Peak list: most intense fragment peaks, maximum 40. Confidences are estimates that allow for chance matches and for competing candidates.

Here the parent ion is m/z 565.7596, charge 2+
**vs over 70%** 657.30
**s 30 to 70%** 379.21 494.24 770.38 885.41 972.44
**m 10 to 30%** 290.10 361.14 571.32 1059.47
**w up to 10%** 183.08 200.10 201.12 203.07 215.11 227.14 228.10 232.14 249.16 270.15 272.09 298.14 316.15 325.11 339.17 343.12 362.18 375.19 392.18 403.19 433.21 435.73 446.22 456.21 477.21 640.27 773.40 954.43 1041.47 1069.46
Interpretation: ASSDLYDFGR (firm)
Modified residues: none | Chemical formula: C49H71N13O18 | Calculated monoisotopic mass: 1129.5040 Da | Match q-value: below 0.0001 | Residues whose order the peaks leave open: G9-R10
Annotated peaks: internal SD 203.07 | y2-NH3 215.11 | b3-H2O 228.10 | y2 232.14 | internal SSD-H2O 272.09 | internal SSD 290.10 | internal SDL-H2O 298.14 | internal SDL 316.15 | b4-H2O 343.12 | b4 361.14 | y3-NH3 362.18 | y3 379.21 | internal DLY 392.18 | internal SSDL 403.19 | b5-H2O 456.21 | y4-NH3 477.21 | y4 494.24 | y5-NH3 640.27 | y5 657.30 | y6 770.38 | y7 885.41 | y8-H2O 954.43 | y8 972.44 | y9-H2O 1041.47 | y9 1059.47

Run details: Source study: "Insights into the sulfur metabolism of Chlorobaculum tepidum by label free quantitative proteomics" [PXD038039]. In terms of species, the sample is from Chlorobaculum tepidum TLS. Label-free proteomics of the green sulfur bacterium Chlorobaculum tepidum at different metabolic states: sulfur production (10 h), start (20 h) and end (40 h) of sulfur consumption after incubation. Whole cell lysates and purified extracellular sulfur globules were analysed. Recorded for this sample: material: whole cell lysate; time: 40 hours post incubation. The digest was prepared with trypsin. The data were collected using HCD fragmentation.